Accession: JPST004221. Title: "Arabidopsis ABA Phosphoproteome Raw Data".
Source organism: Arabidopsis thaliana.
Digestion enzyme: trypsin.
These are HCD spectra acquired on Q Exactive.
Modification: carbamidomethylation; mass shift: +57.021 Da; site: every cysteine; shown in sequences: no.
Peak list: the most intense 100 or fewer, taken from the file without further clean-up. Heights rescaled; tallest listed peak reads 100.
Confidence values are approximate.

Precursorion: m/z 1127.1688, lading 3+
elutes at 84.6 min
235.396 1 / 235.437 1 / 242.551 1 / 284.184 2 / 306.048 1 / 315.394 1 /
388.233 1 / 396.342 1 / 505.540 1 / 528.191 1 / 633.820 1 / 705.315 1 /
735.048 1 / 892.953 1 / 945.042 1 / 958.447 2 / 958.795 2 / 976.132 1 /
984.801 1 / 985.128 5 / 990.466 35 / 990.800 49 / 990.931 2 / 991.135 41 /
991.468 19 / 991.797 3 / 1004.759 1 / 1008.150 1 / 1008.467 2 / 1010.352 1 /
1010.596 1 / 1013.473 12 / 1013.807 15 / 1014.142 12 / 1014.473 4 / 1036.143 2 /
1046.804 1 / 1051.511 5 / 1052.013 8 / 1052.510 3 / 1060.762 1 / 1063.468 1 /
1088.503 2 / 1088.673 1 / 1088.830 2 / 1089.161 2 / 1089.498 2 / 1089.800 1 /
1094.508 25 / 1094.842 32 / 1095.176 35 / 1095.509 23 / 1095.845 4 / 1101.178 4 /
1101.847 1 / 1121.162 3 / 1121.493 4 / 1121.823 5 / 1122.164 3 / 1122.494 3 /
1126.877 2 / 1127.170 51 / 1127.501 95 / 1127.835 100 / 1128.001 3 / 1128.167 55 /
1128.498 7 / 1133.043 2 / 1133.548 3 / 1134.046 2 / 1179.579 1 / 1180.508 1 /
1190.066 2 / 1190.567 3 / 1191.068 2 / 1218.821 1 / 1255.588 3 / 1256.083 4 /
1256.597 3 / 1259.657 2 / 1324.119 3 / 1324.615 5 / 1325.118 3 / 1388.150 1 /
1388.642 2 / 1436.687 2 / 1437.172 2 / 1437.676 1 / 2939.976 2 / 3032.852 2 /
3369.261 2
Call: WGS(ph)PPQHMNYPGYTGVSSSSSSTERPFTVR
Confidence: 0.90
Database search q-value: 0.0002; Order taken from the database: W1-S3, P11-Y13, T14-S19, S20-E24, R25-R30
Ions assigned:
  388.233 y6^2
  633.820 y11^2
  892.953 y17^2
  1051.511 y20^2
  1133.043 y21^2
  1190.066 y22^2
  1255.588 y23^2
  1324.119 y24^2
  1388.150 y25^2
  1436.687 y26^2
  990.466 y27^3
  1180.508 b10-H3PO4
  1094.508 prec-H3PO4^3
  1121.162 prec-H2O^3
  1127.170 prec^3
  705.315 internal-PPQHMN
  990.800 y27^3 isotope
  991.135 y27^3 2nd isotope
  991.468 y27^3 3rd isotope
  1052.013 y20^2 isotope
  1052.510 y20^2 2nd isotope
  1094.842 prec-H3PO4^3 isotope
  1095.176 prec-H3PO4^3 2nd isotope
  1095.509 prec-H3PO4^3 3rd isotope
  1121.493 prec-H2O^3 isotope
  1121.823 prec-H2O^3 2nd isotope
  1122.164 prec-H2O^3 3rd isotope
  1127.501 prec^3 isotope
  1127.835 prec^3 2nd isotope
  1128.167 prec^3 3rd isotope
  1133.548 y21^2 isotope
  1134.046 y21^2 2nd isotope
  1190.567 y22^2 isotope
  1191.068 y22^2 2nd isotope
  1256.083 y23^2 isotope
  1324.615 y24^2 isotope
  1325.118 y24^2 2nd isotope
  1388.642 y25^2 isotope